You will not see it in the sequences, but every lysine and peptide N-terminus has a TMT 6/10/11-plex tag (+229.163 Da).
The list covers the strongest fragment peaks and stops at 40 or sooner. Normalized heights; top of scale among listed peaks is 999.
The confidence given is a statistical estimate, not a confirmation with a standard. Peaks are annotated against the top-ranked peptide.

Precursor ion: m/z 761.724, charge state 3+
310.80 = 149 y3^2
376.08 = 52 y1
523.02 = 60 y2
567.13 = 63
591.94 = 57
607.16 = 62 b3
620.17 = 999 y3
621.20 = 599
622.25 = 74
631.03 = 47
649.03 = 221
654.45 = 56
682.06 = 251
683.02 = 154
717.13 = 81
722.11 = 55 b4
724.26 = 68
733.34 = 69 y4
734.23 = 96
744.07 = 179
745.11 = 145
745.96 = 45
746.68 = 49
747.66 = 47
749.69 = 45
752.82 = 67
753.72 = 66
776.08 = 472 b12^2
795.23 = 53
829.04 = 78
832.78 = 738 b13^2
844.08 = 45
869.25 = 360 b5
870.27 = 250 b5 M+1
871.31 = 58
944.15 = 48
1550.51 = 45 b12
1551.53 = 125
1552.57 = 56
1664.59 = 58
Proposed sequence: TLYDFPGN[Ammonia-loss]DAEDLPFK (moderate)

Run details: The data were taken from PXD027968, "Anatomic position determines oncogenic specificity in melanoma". Material from Homo sapiens was analysed. Experimental condition: strain: WM3918; material: melanoma cells; genotype: CRKL overexpression; extract: anti-V5 immunoprecipitation; multiplexed groups: V5-tagged CRKL bait (6 replicates) and untagged CRKL control (5 replicates). Proteolysis: trypsin. Instrument: Orbitrap Fusion Lumos, CID. Fragment masses are of low resolution, good to about 0.5 m/z.